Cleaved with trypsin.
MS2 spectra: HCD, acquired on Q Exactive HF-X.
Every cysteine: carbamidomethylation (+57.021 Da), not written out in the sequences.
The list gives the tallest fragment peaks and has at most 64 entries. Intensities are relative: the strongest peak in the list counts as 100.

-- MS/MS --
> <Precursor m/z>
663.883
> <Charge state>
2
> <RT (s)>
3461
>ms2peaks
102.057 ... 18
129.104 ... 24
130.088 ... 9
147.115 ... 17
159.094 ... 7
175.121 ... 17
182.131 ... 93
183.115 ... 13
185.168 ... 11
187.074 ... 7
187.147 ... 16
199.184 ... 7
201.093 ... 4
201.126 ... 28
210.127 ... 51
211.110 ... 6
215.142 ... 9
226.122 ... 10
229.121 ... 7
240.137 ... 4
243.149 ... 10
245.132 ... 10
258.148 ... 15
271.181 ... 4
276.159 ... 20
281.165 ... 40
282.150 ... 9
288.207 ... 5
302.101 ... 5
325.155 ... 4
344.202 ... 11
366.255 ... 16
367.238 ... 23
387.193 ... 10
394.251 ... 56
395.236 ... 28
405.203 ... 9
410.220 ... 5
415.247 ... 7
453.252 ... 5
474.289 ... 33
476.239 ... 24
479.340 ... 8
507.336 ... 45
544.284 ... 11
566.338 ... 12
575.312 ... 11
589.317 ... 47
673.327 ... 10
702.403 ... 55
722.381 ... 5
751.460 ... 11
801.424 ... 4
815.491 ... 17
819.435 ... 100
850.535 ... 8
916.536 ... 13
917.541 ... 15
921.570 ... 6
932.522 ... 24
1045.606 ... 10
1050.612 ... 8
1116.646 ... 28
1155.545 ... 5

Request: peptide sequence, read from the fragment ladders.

The precursor is at m/z 663.883, its charge is 2+, and its neutral mass is 1325.751 Da.

Stepping through the y ions from the C-terminus, beginning from water plus a proton (19.018):
y1 147.115: +128.097 = K
y2 276.159: +129.044 = E
y3 405.203: +129.044 = E
y4 476.239: +71.036 = A
y5 575.312: +99.073 = V
y6 722.381: +147.069 = F
y7 819.435: +97.054 = P
y8 932.522: +113.087 = L/I
y9 1045.606: +113.084 = L/I
y10 1116.646: +71.040 = A
From the final y ion to the full peptide (MH+): 210.11 = a gap (residues unknown)

b ions, from the N-terminus, starting at a proton (1.007):
b ion 211.110: +210.103 = a gap (residues unknown)
b ion 282.150: +71.040 = A
b ion 395.236: +113.086 = L/I

That gives [210.103 Da]ALLPFVAEEK; these steps do not settle the rest. Read L as L or I.

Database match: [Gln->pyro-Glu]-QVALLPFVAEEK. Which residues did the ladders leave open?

[Gln->pyro-Glu]-QV weighs 210.100, for the gap of 210.103.
The peptide's calculated mass is 1325.723 Da.

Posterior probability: 90%
Marked peaks:
y1	147.12
y2	276.16
y3	405.20
y4	476.24
y5	575.31
y6	722.38
y7	819.44
y7^2	410.22
y8	932.52
y9	1045.61
y10	1116.65
b2	211.11
b3	282.15
b4	395.24
y1-H2O	129.10
y1-NH3	130.09
y2-H2O	258.15
y3-H2O	387.19
y7-H2O	801.42
a2	183.12
a4	367.24
int. PFV	344.20
int. PFVAE	544.28
int. PFVAEE	673.33
immonium E	102.06